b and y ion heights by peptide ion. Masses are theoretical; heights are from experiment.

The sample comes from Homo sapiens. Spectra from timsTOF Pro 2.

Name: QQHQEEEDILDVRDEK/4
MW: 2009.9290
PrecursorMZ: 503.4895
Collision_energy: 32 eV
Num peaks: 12
276.155 27 y2
323.680 100 y5++
394.183 93 b3
522.242 67 b4
547.283 54 y4
646.352 78 y5
745.354 89 y12++
761.379 39 y6
780.327 35 b6
868.398 66 b14++
874.463 67 y7
987.547 79 y8

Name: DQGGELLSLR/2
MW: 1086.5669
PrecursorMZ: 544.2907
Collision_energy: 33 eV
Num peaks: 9
244.093 45 b2
288.203 16 y2
375.235 43 y3
488.319 31 y4
600.262 24 b6
601.403 65 y5
730.446 25 y6
787.467 24 y7
844.489 100 y8

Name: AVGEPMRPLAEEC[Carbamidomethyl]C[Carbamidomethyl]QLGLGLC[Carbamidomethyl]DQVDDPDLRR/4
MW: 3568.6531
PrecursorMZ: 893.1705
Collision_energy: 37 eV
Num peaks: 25
328.696 40 y5++
357.177 21 b4
444.304 47 y3
585.270 55 b6
656.384 44 y5
694.815 83 y11++
720.834 70 b13++
741.371 63 b7
771.411 11 y6
779.868 60 y13++
836.410 79 y14++
864.879 92 b15++
864.920 67 y15++
886.438 43 y7
921.421 100 b16++
921.462 62 y16++
949.932 26 b17++
951.508 70 b9
985.492 50 y17++
1022.545 17 b10
1065.507 63 y18++
1145.522 40 y19++
1151.588 66 b11
1280.630 9 b12
1440.661 47 b13

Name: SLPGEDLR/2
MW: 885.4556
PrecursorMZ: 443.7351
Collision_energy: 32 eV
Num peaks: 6
355.198 49 b4
403.230 42 y3
484.240 26 b5
532.273 100 y4
686.347 6 y6
799.431 15 y7

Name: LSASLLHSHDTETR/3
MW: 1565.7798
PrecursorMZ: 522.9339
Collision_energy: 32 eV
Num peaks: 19
272.160 31 b3
276.167 49 y2
311.146 26 y5++
359.193 41 b4
379.675 37 y6++
472.277 6 b5
491.720 42 y8++
506.257 100 y4
531.272 16 b10++
548.263 42 y9++
621.284 21 y5
648.321 50 y11++
683.839 64 y12++
727.355 42 y13++
758.343 34 y6
845.375 51 y7
982.434 85 y8
1095.518 39 y9
1295.634 25 y11

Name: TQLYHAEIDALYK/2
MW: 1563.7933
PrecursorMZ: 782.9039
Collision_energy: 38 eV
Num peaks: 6
310.176 73 y2
494.297 45 y4
843.400 100 b7
956.484 53 b8
1059.547 43 y9
1222.610 45 y10